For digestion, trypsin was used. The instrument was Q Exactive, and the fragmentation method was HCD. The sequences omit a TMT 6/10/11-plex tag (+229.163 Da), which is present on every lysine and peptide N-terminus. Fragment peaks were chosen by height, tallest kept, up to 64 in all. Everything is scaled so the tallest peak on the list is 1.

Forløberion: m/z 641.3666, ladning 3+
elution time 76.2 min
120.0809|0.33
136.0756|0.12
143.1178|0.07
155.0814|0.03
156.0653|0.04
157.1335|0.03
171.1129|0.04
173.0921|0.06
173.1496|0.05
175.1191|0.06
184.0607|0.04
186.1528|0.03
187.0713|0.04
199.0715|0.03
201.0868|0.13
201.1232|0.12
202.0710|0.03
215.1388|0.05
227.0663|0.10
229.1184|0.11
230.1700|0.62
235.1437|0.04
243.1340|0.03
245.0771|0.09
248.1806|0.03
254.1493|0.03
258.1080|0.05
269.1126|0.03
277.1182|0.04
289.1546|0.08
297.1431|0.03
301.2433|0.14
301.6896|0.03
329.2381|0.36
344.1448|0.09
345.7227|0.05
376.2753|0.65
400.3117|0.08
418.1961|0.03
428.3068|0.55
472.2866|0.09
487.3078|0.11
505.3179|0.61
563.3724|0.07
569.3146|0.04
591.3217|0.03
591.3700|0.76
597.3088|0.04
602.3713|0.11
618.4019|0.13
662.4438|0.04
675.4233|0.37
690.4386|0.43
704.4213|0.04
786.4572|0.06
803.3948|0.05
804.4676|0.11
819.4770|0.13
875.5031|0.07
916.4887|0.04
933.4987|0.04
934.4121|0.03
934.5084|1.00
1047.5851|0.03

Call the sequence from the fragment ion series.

Taking the precursor at m/z 641.3666 with its charge of 3+, we get a neutral mass of 1921.078 Da.

y-ion series, C-terminus onward, starting at 19.018 (water plus a proton):
y1 376.2753: +357.2575 = K(+229.16)
y2 505.3179: +129.0426 = E
y3 618.4019: +113.0840 = L/I
y4 675.4233: +57.0214 = G
y5 804.4676: +129.0443 = E
y6 875.5031: +71.0355 = A
Delta (MH+ - last y): 1046.58 = a gap of unknown composition

b ladder as read from the N-terminus, with a proton (1.007) as the base:
b1 329.2381: +328.2308 = V with the terminal +229.16
b2 428.3068: +99.0687 = V
b3 591.3700: +163.0632 = Y
b4 690.4386: +99.0686 = V
b5 819.4770: +129.0384 = E
b6 934.5084: +115.0314 = D
b7 1047.5851: +113.0767 = L/I

It matches VVYVEDIAEGLEK, which is 1921.081 Da by calculation. The steps do not tell L from I, so the letters chosen there are not shown by the ladders.

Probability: 99%
Labelled peaks:
376.28,y1
505.32,y2
618.40,y3
675.42,y4
804.47,y5
875.50,y6
329.24,b1
428.31,b2
591.37,b3
690.44,b4
819.48,b5
934.51,b6
1047.59,b7
487.31,y2-H2O
786.46,y5-H2O
916.49,b6-H2O
301.24,a1
400.31,a2
563.37,a3
662.44,a4
143.12,int. GL-CO
171.11,int. GL
173.09,int. AE-CO
187.07,int. EG
201.09,int. AE
201.12,int. VE-CO
215.14,int. LE-CO
227.07,int. ED-H2O
229.12,int. VE
243.13,int. LE
245.08,int. ED
258.11,int. AEG
344.14,int. VED
136.08,Imm-Y
230.17,intact tag